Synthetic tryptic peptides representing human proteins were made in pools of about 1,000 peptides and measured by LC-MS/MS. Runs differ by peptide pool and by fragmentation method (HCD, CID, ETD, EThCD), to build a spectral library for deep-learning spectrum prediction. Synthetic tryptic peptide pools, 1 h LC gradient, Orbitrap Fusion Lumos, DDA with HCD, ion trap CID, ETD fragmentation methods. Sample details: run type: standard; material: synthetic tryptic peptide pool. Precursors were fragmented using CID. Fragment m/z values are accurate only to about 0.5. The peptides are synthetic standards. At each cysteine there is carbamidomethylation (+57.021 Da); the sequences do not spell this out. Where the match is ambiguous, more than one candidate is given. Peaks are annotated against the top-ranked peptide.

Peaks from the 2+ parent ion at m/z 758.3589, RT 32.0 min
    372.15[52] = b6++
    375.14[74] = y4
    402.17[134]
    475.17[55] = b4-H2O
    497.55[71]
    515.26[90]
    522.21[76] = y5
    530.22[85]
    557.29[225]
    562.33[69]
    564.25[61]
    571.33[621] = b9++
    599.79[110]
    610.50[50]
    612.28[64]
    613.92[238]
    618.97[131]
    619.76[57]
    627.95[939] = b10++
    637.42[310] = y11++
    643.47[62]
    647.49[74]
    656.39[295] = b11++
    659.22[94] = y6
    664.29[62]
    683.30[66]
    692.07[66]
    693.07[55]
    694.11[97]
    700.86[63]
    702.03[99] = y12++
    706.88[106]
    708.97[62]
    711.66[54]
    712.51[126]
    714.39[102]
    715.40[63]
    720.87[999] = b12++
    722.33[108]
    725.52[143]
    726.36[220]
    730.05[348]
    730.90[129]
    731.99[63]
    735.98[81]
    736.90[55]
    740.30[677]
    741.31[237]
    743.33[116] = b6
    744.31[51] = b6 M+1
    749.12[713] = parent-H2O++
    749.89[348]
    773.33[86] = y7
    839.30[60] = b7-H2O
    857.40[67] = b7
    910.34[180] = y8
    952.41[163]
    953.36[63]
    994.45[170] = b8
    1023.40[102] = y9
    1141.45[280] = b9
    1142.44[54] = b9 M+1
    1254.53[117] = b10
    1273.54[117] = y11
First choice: IESYLHNHFIGEG
Estimated confidence: strong, 90%
Lower-ranked matches: none in contention
Modifications: none | Precursor mass error: -8.0 ppm | Matched intensity: 53% | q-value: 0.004 | Measured neutral mass: 1514.703 Da | Cleavage: one end was not made by the enzyme